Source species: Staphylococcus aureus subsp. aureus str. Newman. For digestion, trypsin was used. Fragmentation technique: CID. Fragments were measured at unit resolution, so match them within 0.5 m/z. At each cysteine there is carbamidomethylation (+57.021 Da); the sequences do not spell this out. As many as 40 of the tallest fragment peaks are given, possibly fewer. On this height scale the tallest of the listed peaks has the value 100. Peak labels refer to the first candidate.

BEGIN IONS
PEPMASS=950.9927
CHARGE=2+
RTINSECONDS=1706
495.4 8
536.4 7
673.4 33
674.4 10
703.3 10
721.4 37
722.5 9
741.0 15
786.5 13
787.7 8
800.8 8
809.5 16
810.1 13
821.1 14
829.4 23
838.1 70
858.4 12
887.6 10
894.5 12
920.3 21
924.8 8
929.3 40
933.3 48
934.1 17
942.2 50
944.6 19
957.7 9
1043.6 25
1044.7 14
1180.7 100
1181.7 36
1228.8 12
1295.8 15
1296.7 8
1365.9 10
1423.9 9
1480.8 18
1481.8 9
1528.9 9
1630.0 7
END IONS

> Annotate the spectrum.
536.4: y4
673.4: y5
674.4: y5 M+1
721.4: b7
722.5: b7 M+1
741.0: y13^2
786.5: y6
787.7: y6 M+1
809.5: y14^2
838.1: y15^2
858.4: b8
887.6: y7
894.5: y16^2
942.2: precursor-18^2
944.6: y8
957.7: b9
1043.6: y9
1044.7: y9 M+1
1180.7: y10
1181.7: y10 M+1
1228.8: b12
1295.8: y11
1296.7: y11 M+1
1365.9: b13
1423.9: y12
1480.8: y13
1481.8: y13 M+1
1528.9: b14
1630.0: b15

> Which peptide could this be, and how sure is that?
LIGHGQDHVGTLHYTPR 99%

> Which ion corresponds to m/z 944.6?
The m/z 944.6 peak is y8, meaning the last 8 residues (GTLHYTPR), charge 1+.

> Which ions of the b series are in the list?
b7, b8, b9, b12, b13, b14 and b15.

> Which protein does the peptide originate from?
ATP-dependent Clp protease ATP-binding subunit ClpC (clpC, Q99W78), residues 67 to 83.